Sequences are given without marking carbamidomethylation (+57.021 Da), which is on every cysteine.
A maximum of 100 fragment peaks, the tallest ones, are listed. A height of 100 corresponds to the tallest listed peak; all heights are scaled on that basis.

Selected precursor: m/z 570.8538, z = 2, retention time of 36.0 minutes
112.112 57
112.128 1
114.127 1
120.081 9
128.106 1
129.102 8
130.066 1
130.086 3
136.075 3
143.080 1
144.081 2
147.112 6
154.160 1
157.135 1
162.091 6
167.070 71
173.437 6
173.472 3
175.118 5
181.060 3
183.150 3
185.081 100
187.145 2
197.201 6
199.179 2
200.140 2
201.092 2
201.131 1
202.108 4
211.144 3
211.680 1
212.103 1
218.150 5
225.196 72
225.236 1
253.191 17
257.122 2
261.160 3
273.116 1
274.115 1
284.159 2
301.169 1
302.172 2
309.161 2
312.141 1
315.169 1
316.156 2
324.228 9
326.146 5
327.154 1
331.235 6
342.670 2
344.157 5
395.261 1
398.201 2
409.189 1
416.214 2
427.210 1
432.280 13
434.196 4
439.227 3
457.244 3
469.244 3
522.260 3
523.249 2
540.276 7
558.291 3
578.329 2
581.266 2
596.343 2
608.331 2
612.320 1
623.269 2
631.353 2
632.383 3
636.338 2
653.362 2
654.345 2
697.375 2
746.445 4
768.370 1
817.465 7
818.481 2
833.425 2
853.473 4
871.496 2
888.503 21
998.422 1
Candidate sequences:
  (+26.02)-IIAANSITLAK	strong
PTMs: an acetaldehyde adduct on the N-terminus | Calculated monoisotopic mass: 1139.6914 Da | Mass error: +1.4 ppm | Protein match: Inositol monophosphatase 1 (Impa1, O55023) | Location: 250-260 | Species: Mus musculus | Order not shown by the fragments: I1-I2, N5-S6
Peak labels: {"112.11": "a(1)", "129.10": "y(1)-H2O", "130.09": "y(1)-NH3", "147.11": "y(1)", "200.14": "y(2)-H2O", "218.15": "y(2)", "225.20": "a(2)", "253.19": "b(2)", "257.12": "int(AAN)", "284.16": "int(SIT-H2O)", "302.17": "int(SIT)", "324.23": "b(3)", "331.24": "y(3)", "344.16": "int(AANS)", "395.26": "b(4)", "416.21": "int(NSIT)", "432.28": "y(4)", "578.33": "b(6)-H2O", "596.34": "b(6)", "746.45": "y(7)", "817.47": "y(8)", "871.50": "y(9)-NH3", "888.50": "y(9)"}

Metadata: Sample: Mus musculus. Sample conditions: material: cerebral cortex; treatment: naive (no nerve injury); fraction: 5. The proteins underwent trypsin digestion. Tandem mass spectra were obtained on Orbitrap Fusion by means of HCD fragmentation.